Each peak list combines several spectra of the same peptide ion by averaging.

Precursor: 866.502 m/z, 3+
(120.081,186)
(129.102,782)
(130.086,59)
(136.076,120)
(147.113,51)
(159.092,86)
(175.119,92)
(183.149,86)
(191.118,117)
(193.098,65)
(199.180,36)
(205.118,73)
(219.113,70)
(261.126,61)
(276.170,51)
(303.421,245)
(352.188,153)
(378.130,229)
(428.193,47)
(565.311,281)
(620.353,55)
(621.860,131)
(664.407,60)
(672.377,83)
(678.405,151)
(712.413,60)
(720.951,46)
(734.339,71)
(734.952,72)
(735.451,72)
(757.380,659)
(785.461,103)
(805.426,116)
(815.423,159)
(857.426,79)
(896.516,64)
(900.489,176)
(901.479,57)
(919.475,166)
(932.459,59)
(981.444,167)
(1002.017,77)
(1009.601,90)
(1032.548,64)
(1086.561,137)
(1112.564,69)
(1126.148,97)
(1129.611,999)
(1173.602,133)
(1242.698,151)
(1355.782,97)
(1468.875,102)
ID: AFKPASTNKIALLLPLNGQAAVFGR
Probability correct: 99%
Other contenders: none found
Modified residues: none
Elemental formula: C120H197N33O31
Share of listed intensity explained: 44%
Peak labels:
mz,ion
1129.611,b11+
565.311,b11++
120.081,imm. F
919.475,y9+
352.188,b7++
678.405,b13++
1242.698,b12+
621.860,b12++
191.118,a2+
805.426,y8+
1468.875,b14+
1355.782,b13+
1126.148,y22++
175.119,y1+
735.451,b14++ iso1
734.952,b14++
219.113,b2+
1112.564,y11-NH3+
1032.548,y10+
620.353,y6+
276.170,internal-FK

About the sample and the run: Organism: Escherichia coli. Precursors were fragmented using HCD.